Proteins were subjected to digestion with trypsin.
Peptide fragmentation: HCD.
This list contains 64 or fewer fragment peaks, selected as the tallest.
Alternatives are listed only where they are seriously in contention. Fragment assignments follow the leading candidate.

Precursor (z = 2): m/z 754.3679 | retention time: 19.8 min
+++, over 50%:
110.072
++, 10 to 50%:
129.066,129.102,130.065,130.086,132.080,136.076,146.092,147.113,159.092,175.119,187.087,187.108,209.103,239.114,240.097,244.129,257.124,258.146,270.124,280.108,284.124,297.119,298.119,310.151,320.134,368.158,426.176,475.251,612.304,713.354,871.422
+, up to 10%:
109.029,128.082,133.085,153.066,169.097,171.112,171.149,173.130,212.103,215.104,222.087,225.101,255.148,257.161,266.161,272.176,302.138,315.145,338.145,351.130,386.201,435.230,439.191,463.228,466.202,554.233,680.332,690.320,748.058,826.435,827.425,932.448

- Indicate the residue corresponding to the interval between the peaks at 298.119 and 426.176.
  They sit 128.057 apart, and that matches glutamine (Q) (residue mass 128.059).

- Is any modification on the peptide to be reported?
  Yes. Mods: cyclisation to pyroglutamate on the N-terminus.

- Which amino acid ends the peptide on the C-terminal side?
  Lysine, symbol K.

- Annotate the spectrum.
  y1+	147.113
y4+	475.251
y5+	612.304
y6+	713.354
y7+	826.435
b2+	298.119
b3+	426.176
b4+	554.233
y1-H2O+	129.102
y1-NH3+	130.086
y2-H2O+	257.161
y2-NH3+	258.146
y3-H2O+	386.201
b2-H2O+	280.108
a2+	270.124
int THA	310.151
int HAE-H2O	320.134
int HAE	338.145
int THAE	439.191
int HAEQ	466.202
immonium H	110.072
immonium W	159.092

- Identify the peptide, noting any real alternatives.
  (pyro)-QWQQQLTHAEQK
Certainty: 99%

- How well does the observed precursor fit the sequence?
  The calculated value is m/z 754.3680, and the resulting error is -0.2 ppm.

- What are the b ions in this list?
  b2, b3 and b4.

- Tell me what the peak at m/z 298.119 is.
  m/z 298.119 is due to b2+, that is, the first 2 residues (QW), charge 1+.

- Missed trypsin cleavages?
  Count: 0.